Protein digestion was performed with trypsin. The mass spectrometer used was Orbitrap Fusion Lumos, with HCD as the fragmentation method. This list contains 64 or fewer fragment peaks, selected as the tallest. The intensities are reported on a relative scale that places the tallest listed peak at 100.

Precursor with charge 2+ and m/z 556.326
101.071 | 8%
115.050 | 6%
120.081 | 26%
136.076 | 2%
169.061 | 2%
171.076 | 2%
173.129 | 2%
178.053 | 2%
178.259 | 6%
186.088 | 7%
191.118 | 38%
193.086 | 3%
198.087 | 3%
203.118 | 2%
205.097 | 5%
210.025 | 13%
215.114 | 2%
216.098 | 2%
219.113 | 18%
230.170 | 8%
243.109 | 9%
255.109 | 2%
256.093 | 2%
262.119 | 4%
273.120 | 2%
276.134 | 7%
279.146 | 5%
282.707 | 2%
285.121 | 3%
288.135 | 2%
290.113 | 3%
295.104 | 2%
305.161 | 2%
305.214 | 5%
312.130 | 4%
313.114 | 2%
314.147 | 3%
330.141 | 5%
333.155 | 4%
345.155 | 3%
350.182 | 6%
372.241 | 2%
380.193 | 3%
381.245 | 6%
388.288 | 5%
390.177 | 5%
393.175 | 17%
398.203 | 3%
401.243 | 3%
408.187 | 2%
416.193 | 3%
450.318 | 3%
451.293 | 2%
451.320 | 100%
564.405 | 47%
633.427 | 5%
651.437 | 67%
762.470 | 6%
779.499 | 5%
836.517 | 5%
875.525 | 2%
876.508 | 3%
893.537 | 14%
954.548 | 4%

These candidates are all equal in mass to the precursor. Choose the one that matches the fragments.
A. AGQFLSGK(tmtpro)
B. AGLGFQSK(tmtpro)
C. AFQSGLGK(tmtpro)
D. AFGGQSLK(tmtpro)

D (AFGGQSLK(tmtpro)).

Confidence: 99%
Peak labels:
y1	451.320
y2	564.405
y3	651.437
y4	779.499
y5	836.517
y6	893.537
b2	219.113
b3	276.134
b4	333.155
y3-H2O	633.427
y4-NH3	762.470
y4-H2O²⁺	381.245
y6-H2O	875.525
y6-NH3	876.508
a2	191.118
a4	305.161
internal GG	115.050
internal GQ	186.088
internal QS-H2O	198.087
internal FG	205.097
internal QS	216.098
internal GGQ	243.109
internal GQS-H2O	255.109
internal FGG	262.119
internal GQS	273.120
internal GGQS	330.141
internal FGGQ	390.177
Q immonium	101.071
F immonium	120.081
intact tag	305.214